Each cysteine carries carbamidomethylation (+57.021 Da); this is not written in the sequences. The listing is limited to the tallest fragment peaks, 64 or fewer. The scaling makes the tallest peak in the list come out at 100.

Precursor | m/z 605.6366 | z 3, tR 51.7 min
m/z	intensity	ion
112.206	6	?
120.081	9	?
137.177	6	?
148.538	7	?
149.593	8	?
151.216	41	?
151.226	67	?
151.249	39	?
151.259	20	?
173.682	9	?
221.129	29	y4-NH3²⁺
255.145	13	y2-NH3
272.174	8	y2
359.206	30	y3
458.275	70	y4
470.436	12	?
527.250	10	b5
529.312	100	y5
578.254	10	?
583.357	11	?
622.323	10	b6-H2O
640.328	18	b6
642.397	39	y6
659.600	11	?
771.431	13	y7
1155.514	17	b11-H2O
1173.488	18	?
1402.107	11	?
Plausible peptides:
* TPQEAIMDGTEIAVSPR (0.99)
Mods: none | Chemical formula: C76H127N21O28S | Monoisotopic mass: 1813.8880 Da | Precursor mass error: -0.0 ppm | Explained intensity: 56% | Precursor neutral mass: 1813.888 Da

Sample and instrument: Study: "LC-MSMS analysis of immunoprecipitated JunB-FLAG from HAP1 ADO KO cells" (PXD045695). Taxonomy: Homo sapiens. Conditions of this sample: strain: HAP1; material: cells; genotype: ADO knockout, transfected with JUNB-FLAG plasmid; health: chronic myelogenous leukemia derived cell line; treatment: non-targeting control siRNA; dose: 25 nM siRNA; medium: IMDM; extract: JUNB-FLAG immunoprecipitation (Flag-Trap), Arg-C digest. MS/MS on Orbitrap Eclipse, fragmentation by HCD.